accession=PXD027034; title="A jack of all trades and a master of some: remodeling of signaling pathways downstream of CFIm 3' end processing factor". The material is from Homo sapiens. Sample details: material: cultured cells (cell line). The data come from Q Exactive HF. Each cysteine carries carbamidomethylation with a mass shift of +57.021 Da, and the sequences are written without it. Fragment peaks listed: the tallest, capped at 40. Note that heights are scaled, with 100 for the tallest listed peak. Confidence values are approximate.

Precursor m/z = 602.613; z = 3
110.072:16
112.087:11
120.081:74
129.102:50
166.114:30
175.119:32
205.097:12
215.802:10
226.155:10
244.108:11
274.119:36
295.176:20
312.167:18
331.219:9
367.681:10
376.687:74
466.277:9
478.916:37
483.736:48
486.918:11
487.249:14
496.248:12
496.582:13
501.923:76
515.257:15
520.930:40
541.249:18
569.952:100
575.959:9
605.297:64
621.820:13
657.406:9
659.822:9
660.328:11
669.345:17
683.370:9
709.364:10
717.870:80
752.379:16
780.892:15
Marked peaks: 175.119 is y1, 331.219 is y2, 166.114 is y2^2, 312.167 is y4^2, 376.687 is y5^2, 483.736 is y7^2, 541.249 is y8^2, 605.297 is y9^2, 669.345 is y10^2, 717.870 is y11^2, 478.916 is y11^3, 205.097 is b2, 367.681 is y5-18^2, 709.364 is y11-17^2, 780.892 is y13-98^2, 274.119 is b3-98, 569.952 is precursor-98^3, 226.155 is int PK, 683.370 is int PKKDVD, 112.087 is imm(R-17), 120.081 is imm(F)
Candidate peptides:
1) FGS(ph)PKKDVDEYERR (confidence 99%)
Elemental formula: C75H117N22O28P; Calculated mass: 1804.8145 Da; Bonds covered: 10 of 13; Protein match: Msx2-interacting protein (SPEN, Q96T58); Location: 1192-1205; Taxon: Homo sapiens; Measured neutral mass: 1804.817 Da; Order taken from the database: F1-G2, V8-D9, Y11-E12